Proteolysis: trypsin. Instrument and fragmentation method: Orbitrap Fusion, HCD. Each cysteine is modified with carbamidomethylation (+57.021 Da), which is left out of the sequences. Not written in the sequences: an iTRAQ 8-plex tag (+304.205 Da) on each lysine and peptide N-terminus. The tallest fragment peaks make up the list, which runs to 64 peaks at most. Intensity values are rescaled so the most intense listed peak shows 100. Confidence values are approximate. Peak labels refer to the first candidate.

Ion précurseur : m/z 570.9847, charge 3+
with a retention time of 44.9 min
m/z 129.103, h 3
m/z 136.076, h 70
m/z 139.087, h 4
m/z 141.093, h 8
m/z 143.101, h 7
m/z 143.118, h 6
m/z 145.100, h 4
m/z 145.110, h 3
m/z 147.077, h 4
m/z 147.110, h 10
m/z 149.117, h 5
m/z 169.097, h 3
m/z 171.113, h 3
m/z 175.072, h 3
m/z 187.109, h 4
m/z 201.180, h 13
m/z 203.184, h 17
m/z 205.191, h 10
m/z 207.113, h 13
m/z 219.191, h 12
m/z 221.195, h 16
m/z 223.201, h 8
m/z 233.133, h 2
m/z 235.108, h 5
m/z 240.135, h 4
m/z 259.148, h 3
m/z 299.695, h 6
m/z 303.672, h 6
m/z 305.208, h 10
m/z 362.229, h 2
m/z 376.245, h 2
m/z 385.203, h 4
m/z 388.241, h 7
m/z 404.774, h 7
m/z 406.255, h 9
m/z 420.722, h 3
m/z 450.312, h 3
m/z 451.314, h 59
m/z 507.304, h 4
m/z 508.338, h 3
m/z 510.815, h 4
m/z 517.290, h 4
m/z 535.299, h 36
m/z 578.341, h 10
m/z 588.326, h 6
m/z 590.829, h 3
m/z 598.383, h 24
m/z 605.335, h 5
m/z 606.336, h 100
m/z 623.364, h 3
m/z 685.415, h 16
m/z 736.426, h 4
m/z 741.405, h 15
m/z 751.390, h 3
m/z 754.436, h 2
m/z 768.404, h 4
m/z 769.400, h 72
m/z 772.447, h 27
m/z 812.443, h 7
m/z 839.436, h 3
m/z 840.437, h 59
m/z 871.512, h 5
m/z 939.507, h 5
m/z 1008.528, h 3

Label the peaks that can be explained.
136.076: imm(Y), 143.118: int(AV-CO), 147.077: int(SS-CO), 171.113: int(AV), 175.072: int(SS), 207.113: int(AY-CO), 235.108: int(AY), 299.695: y2^2+, 305.208: intact tag, 406.255: b1, 451.314: y1, 507.304: a2, 517.290: b2-H2O, 535.299: b2, 578.341: a3, 588.326: b3-H2O, 598.383: y2, 606.336: b3, 685.415: y3, 741.405: a4, 751.390: b4-H2O, 754.436: y4-H2O, 769.400: b4, 772.447: y4, 812.443: a5, 840.437: b5, 871.512: y5, 939.507: b6, 1008.528: b7-H2O

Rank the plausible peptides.
  TEAYAVSSFK, confident, 99%

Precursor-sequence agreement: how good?
The calculated m/z comes out at 570.9889, for an error of -7.4 ppm.

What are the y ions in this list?
y1, y2, y3, y4 and y5.

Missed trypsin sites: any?
Count: 0.